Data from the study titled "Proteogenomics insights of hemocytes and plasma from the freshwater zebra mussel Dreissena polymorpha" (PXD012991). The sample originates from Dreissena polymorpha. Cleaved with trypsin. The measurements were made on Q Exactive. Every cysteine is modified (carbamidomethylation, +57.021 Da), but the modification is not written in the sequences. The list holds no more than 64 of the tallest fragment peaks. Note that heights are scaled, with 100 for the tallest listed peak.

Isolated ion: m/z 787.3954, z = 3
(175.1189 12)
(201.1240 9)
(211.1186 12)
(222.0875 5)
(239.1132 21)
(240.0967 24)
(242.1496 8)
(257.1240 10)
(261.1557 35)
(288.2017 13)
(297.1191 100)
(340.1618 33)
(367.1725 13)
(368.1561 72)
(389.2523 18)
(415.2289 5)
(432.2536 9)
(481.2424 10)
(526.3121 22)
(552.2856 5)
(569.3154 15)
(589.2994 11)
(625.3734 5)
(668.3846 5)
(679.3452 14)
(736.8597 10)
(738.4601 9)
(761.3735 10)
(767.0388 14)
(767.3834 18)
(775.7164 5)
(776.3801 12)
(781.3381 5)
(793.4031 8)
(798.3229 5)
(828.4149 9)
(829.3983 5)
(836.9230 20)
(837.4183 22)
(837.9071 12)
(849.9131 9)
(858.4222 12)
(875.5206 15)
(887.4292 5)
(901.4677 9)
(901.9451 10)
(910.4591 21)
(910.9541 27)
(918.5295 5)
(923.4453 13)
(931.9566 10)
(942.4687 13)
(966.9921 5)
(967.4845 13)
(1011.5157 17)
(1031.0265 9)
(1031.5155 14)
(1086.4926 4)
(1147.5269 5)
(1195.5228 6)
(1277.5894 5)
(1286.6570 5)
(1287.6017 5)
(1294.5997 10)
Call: no reliable match